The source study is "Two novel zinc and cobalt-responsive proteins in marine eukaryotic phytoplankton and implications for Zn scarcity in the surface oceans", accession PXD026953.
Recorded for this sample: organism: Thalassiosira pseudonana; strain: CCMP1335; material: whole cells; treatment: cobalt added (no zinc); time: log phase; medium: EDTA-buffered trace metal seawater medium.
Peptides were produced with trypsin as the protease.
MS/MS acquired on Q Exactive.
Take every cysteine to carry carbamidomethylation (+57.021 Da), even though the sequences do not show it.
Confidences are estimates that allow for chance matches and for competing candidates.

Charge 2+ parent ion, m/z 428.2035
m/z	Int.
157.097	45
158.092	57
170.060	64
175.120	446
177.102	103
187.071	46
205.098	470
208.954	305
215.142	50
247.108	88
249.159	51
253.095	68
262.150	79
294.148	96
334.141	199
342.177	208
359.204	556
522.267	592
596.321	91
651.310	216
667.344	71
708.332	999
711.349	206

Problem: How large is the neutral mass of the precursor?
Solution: Mass (neutral) 854.392 Da, computed as (m/z − 1.00728) × 2.

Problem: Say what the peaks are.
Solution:
ion	m/z
y1-NH3	158.092
y1	175.120
a2	177.102
int. GE	187.071
b2	205.098
y2	262.150
b3	334.141
y3-NH3	342.177
y3	359.204
y4	522.267
y5	651.310
y6	708.332

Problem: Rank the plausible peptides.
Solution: FGEYPSR
Assignment confidence: near certain, 99%
Alternatives: none in contention